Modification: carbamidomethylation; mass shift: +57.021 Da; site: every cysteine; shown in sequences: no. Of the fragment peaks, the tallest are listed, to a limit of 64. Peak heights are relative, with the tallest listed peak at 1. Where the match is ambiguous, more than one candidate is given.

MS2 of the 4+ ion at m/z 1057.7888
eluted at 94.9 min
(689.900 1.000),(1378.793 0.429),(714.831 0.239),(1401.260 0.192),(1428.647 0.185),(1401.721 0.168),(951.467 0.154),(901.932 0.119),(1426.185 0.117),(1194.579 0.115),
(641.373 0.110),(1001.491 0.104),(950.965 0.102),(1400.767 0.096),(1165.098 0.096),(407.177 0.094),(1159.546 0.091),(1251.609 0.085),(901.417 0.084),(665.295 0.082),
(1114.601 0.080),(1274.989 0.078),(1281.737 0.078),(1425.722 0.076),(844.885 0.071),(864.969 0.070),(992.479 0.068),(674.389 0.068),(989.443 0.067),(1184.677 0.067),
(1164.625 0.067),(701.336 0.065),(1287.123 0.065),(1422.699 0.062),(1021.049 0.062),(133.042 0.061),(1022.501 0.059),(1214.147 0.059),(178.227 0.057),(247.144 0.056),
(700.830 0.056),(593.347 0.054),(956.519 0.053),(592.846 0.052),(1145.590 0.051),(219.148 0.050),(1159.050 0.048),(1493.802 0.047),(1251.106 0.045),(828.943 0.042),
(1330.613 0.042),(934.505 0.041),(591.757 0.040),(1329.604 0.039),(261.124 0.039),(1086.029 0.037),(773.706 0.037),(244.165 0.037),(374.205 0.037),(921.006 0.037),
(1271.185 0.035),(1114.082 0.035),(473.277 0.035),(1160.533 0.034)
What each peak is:
  244.165 y2+ +PK
  674.389 y6+
  1184.677 y10+
  592.846 y10++
  1281.737 y11+ +P
  641.373 y11++
  1378.793 y12+ +P
  689.900 y12++
  1493.802 y13+ +D
  828.943 y14++ +Y
  921.006 y16++ +LA
  956.519 y17++ +A
  1021.049 y18++ +E
  1114.082 y19++ +W
  1164.625 y20++ +T
  1214.147 y21++ +V
  1400.767 y24++ +PYI
  247.144 b2+ +VF
  407.177 b3+ +C
  989.443 b9+
  1329.604 b12+ +PDQ
  665.295 b12++
  1428.647 b13+ +V
  714.831 b13++
  844.885 b15++ +PY
  901.417 b16++ +I
  950.965 b17++ +V
  1001.491 b18++ +T
  1159.050 b20++ +WE
  1194.579 b21++ +A
  1251.106 b22++ +L
  992.479 b18-H2O++
  1086.029 b19-NH3++
  219.148 a2+
  261.124 internal-PY
  374.205 internal-PYI
  473.277 internal-VPYI
  133.042 immonium C(cam)
  593.347 y10++ 13C
  951.467 b17++ 13C
  1159.546 b20++ 13C
  1251.609 b22++ 13C
  1330.613 b12+ 13C
  1401.260 y24++ 13C
Best hit: VFCPGPHGHPDQVPYIVTWEALAYDPPPWVKPFVSPK - firm, 99%
Chemical formula: C204H287N47O50S
Calculated mass: 4227.1081 Da
Precursor error: +4.3 ppm
Explained intensity: 77%
Cleavages seen: 20 of 36
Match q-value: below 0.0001
Neutral mass: 4227.126 Da
Order not fixed by the main ion series: V1-F2, P4-H9, P10-Q12, P14-Y15, P28-K31, P32-S35, P36-K37

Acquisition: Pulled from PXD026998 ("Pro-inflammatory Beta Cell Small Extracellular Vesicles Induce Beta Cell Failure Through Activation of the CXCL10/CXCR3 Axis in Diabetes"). The sample was sourced from Mus musculus. Sample details: strain: MIN6; material: small extracellular vesicles from beta cells. Proteolysis was carried out with trypsin. Fragmentation was carried out by HCD, with Orbitrap Fusion Lumos as the instrument.